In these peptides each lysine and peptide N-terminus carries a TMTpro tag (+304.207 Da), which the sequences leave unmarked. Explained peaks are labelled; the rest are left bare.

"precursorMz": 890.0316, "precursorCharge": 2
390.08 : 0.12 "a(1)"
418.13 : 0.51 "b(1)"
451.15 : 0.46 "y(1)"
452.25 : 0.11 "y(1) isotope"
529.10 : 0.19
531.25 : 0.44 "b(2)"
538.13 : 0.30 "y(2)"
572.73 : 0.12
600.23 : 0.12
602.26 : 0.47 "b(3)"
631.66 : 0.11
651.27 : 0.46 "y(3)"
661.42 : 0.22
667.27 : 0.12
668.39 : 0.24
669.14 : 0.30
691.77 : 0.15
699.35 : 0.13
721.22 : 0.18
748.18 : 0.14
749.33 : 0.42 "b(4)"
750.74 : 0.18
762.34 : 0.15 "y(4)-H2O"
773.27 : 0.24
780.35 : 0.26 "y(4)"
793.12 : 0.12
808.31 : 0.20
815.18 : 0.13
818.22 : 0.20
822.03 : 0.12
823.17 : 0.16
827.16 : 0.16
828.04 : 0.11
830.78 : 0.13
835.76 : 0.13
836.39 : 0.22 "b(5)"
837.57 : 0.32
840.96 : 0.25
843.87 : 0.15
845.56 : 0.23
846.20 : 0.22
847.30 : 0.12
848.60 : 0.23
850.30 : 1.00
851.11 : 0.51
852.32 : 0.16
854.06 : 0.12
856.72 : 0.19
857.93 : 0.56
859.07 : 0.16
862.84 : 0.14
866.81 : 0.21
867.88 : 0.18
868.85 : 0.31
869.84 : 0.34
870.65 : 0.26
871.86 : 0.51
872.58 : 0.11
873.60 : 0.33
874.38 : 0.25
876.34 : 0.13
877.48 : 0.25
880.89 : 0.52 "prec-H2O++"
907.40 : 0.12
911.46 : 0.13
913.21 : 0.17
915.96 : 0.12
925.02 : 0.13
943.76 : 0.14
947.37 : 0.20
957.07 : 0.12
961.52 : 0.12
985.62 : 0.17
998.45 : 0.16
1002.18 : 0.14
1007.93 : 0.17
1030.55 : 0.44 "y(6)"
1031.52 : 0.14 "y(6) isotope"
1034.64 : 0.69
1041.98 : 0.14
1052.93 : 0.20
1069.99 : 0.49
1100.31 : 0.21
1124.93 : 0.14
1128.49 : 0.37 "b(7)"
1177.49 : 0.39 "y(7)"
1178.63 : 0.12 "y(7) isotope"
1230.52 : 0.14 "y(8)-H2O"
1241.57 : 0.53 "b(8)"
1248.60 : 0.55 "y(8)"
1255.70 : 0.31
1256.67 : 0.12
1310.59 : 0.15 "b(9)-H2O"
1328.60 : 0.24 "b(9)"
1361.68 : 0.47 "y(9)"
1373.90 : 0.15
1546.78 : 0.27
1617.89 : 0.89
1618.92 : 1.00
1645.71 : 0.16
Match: LIAFSYELSK (high)
Mods: only the fixed ones
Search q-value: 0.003
Protein match: Histone acetyltransferase KAT8 (KAT8, Q9H7Z6)
Protein's organism: Homo sapiens
Neutral mass: 1778.049 Da
Peptide ends: one end was not made by the enzyme

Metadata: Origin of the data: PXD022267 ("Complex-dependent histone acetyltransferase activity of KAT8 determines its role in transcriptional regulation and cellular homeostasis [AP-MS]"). Species: Homo sapiens. The sample: strain: THP-1; material: cells, anti-FLAG immunoprecipitate; treatment: anti-FLAG pull-down; mixed bait: parental, FLAG-KANSL2, FLAG-KANSL3, FLAG-KAT8. The peptides come from proteins digested with trypsin. Precursors were fragmented using CID; instrument: Orbitrap Fusion Lumos. Fragments were measured at unit resolution, so match them within 0.5 m/z.